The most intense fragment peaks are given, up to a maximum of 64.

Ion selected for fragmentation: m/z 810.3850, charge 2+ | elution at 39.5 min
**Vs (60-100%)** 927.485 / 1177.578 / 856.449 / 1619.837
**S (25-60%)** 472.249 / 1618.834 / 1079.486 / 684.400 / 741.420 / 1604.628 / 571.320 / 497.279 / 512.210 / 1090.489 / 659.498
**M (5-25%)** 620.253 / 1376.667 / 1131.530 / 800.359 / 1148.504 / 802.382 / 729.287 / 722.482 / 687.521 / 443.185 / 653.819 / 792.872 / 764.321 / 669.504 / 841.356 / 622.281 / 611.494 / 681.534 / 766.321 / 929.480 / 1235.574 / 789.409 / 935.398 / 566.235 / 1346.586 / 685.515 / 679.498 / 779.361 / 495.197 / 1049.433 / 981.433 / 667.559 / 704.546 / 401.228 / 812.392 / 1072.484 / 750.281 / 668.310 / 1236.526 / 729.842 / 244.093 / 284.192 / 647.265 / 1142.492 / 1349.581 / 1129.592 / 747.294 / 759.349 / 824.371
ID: NEAQSYAN(deam)GIVPEAR [confident]
Calculated mass: 1618.7587 Da | Precursor neutral mass: 1618.755 Da
Fragment annotation: b(2) at 244.093, b(4) at 443.185, y(4) at 472.249, b(5)-H2O at 512.210, y(5) at 571.320, y(6) at 684.400, y(7) at 741.420, b(7)-NH3 at 747.294, b(7) at 764.321, y(8) at 856.449, y(9) at 927.485, b(10) at 1049.433, b(11) at 1148.504, y(11) at 1177.578, y(13) at 1376.667

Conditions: Protease: trypsin. Spectra from timsTOF Pro.